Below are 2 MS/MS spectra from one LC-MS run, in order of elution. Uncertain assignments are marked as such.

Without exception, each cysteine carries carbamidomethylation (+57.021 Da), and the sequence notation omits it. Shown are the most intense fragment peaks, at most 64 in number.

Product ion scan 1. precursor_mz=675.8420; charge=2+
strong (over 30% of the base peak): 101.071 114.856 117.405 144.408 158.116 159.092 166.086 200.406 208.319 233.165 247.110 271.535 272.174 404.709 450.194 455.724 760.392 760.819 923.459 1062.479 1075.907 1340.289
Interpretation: WLQYNSSSLPR
Match confidence: 75%
Assigned peaks: [(101.071, "imm. Q"), (159.092, "imm. W"), (272.174, "y2"), (760.392, "y7"), (923.459, "y8"), (1062.479, "b9-NH3")]

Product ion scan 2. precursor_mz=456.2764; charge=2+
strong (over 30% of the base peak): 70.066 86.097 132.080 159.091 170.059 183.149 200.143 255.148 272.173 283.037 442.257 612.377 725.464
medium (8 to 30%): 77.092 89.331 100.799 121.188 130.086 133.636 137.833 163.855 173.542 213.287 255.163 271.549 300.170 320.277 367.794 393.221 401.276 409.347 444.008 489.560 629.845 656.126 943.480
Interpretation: WLIQVPR
Match confidence: 45%
Assigned peaks: [(70.066, "imm. P"), (86.097, "imm. L/I"), (159.091, "imm. W"), (255.148, "y2-NH3"), (272.173, "y2"), (300.170, "b2"), (612.377, "y5"), (725.464, "y6")]

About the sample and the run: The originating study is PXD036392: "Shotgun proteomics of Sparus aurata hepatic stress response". Sample organism: Sparus aurata. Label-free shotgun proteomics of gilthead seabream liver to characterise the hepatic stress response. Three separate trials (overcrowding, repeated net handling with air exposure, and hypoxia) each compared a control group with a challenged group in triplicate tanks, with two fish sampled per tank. Sample details: material: liver; trial: net handling; time: 45 days. Digestion of the proteins employed trypsin. Spectra from Q Exactive.